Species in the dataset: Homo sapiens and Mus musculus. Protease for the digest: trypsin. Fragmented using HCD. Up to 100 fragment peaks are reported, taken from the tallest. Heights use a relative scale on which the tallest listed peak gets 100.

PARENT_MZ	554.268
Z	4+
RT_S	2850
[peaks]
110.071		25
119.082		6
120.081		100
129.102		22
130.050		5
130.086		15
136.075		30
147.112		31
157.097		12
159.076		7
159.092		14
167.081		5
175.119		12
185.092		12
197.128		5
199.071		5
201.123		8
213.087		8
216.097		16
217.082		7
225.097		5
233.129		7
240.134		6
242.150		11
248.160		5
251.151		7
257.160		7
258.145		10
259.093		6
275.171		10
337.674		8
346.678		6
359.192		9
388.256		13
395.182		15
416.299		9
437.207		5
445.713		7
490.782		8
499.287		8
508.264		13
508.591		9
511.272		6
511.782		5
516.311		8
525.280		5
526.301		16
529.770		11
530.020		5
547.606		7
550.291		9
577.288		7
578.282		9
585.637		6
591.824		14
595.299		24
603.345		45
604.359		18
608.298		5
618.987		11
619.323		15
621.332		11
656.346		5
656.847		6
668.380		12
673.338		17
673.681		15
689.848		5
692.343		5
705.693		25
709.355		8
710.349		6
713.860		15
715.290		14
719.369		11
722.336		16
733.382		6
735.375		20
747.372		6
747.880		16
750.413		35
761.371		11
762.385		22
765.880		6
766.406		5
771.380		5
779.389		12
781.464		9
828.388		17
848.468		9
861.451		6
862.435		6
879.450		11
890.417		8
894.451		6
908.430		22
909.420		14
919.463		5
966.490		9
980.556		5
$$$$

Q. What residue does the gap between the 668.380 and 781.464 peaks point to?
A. Spacing 113.084 -> leucine or isoleucine (L/I), residue mass 113.084.

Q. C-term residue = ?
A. Lysine (K).

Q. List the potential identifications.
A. {"TGPSFNSPDEMAAQLHDLRK": "very strong"}

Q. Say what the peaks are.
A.
m/z 110.071: immonium H
m/z 120.081: immonium F
m/z 129.102: y(1)-H2O
m/z 130.086: y(1)-NH3
m/z 147.112: y(1)
m/z 159.076: b(2)
m/z 257.160: y(4)-H2O^2
m/z 416.299: y(3)
m/z 490.782: y(8)^2
m/z 508.591: y(13)^3
m/z 526.301: y(9)^2
m/z 591.824: y(10)^2
m/z 656.346: y(11)^2
m/z 656.847: y(11)^2 M+1
m/z 668.380: y(5)
m/z 713.860: y(12)^2
m/z 762.385: y(13)^2
m/z 781.464: y(6)
m/z 980.556: y(8)

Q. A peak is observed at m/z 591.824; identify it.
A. That's y(10)^2 at m/z 591.824, in other words the last 10 residues (MAAQLHDLRK), charge 2+.

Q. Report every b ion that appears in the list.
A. b2.

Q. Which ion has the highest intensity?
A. m/z 120.081: immonium F, the immonium ion of phenylalanine.